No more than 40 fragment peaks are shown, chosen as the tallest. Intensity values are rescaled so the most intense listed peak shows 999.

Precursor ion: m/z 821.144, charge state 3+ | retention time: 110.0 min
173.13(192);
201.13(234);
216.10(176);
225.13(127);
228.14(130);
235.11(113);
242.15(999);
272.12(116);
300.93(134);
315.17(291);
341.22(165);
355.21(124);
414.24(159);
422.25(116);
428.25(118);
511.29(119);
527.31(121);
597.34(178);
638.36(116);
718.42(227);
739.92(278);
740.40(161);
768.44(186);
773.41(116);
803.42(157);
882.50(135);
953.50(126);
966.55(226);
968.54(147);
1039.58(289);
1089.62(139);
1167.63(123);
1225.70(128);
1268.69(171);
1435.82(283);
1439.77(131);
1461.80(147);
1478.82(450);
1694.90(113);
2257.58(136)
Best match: LQVTNVLSQPLTQATVK[Carbamyl]LEHAK
Estimated probability: 40%
Alternative assignments: other, probability 60%
Peak labels:
173.13(192) = none;
201.13(234) = y2-NH3+;
216.10(176) = none;
225.13(127) = b2-NH3+;
228.14(130) = none;
235.11(113) = none;
242.15(999) = b2+;
272.12(116) = none;
300.93(134) = none;
315.17(291) = none;
341.22(165) = b3+;
355.21(124) = y3+;
414.24(159) = none;
422.25(116) = none;
428.25(118) = internal-TNVL;
511.29(119) = y9-H2O++;
527.31(121) = none;
597.34(178) = y5+;
638.36(116) = b6-NH3+;
718.42(227) = none;
739.92(278) = y13++;
740.40(161) = none;
768.44(186) = y6+;
773.41(116) = none;
803.42(157) = none;
882.50(135) = none;
953.50(126) = none;
966.55(226) = none;
968.54(147) = y8+;
1039.58(289) = y9+;
1089.62(139) = none;
1167.63(123) = y10+;
1225.70(128) = none;
1268.69(171) = y11+;
1435.82(283) = none;
1439.77(131) = none;
1461.80(147) = y13-NH3+;
1478.82(450) = y13+;
1694.90(113) = none;
2257.58(136) = none

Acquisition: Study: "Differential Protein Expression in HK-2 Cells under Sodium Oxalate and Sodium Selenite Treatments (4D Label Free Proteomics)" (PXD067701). Derived from Homo sapiens. Recorded for this sample: strain: HK-2; material: cells. Cleaved with trypsin. Instrument and fragmentation method: Q Exactive, HCD.